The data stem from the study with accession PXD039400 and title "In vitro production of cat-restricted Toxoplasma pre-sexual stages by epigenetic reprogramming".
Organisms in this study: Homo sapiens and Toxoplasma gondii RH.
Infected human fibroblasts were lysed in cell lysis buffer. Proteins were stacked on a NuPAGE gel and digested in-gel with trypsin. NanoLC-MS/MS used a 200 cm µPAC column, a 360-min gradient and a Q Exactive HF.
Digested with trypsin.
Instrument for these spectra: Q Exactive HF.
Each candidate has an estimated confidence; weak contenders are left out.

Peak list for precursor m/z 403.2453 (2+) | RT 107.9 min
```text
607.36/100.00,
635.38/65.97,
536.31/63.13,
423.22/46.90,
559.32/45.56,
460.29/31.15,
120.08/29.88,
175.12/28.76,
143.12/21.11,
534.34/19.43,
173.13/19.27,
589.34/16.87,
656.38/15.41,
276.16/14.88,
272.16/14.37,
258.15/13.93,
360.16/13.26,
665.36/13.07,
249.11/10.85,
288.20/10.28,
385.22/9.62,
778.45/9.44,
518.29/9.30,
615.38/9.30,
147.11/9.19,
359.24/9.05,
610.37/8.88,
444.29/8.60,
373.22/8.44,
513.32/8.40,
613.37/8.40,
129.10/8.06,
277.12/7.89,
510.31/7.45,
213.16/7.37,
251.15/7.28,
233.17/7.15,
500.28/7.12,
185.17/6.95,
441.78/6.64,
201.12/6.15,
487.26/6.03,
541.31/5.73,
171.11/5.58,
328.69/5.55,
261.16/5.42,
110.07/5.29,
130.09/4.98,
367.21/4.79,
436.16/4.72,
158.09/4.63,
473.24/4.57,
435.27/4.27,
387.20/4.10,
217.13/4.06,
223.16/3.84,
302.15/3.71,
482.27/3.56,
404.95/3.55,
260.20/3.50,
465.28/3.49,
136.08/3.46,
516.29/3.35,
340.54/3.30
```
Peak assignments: 147.11 is y1 | 276.16 is y2 | 423.22 is y3 | 536.31 is y4 | 635.38 is y5 | 171.11 is b2 | 129.10 is y1-18 | 130.09 is y1-17 | 258.15 is y2-18 | 518.29 is y4-18 | 143.12 is a2 | 120.08 is imm(F)
Ranked matches: {"GLVLFEK": "99%"}
Modified residues: none; Elemental formula: C39H64N8O10; Calculated monoisotopic mass: 804.4745 Da; Precursor error: +1.9 ppm; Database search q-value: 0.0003